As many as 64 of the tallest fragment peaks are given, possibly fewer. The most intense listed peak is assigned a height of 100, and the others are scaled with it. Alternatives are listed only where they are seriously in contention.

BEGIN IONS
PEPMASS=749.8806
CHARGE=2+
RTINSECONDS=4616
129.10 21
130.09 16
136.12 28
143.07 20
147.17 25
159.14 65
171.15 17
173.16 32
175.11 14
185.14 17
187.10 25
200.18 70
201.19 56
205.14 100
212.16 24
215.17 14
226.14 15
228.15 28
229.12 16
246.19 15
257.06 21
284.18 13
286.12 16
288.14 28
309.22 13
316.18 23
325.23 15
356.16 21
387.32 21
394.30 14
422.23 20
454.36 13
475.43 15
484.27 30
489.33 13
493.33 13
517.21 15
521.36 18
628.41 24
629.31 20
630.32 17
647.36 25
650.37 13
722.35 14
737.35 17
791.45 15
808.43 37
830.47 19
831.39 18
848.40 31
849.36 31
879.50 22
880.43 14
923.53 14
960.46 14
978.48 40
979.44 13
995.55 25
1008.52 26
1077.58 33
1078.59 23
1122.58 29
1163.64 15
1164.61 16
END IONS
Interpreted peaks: 129.10 = y1-H2O | 147.17 = y1 | 228.15 = y2-H2O | 246.19 = y2 | 309.22 = b3 | 394.30 = a4 | 422.23 = b4 | 493.33 = a5 | 521.36 = b5 | 650.37 = b6 | 737.35 = b7 | 791.45 = b8-NH3 | 808.43 = b8 | 849.36 = y8 | 879.50 = b9 | 880.43 = b9 iso1 | 960.46 = y9-H2O | 978.48 = y9 | 979.44 = y9 iso1 | 1008.52 = b10 | 1077.58 = y10 | 1078.59 = y10 iso1 | 1122.58 = b11
Candidate: PPNIVESAAENMVK, probability 99%
PTMs: none
Formula: C64H107N17O22S
Precursor error: -2.1 ppm
Share of listed intensity explained: 33%
Cleavages seen: 11 of 13
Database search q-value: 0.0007
Source protein: Succinate--CoA ligase [ADP-forming] subunit beta, mitochondrial (SUCLA2, Q9P2R7)
Peptide ends: one end was not made by the enzyme
Residues the ladder does not order: P1-N3

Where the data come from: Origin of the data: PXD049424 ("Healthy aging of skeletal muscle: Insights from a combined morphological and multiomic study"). Species of origin: Homo sapiens. Conditions of this sample: material: skeletal muscle biopsy; clinical group: healthy (no neuromuscular disorder); extract: whole tissue protein lysate, tryptic digest. The protein sample was treated with trypsin for digestion. Instrument and fragmentation method: Orbitrap Fusion Lumos, HCD. Fragments were measured at unit resolution, so match them within 0.5 m/z.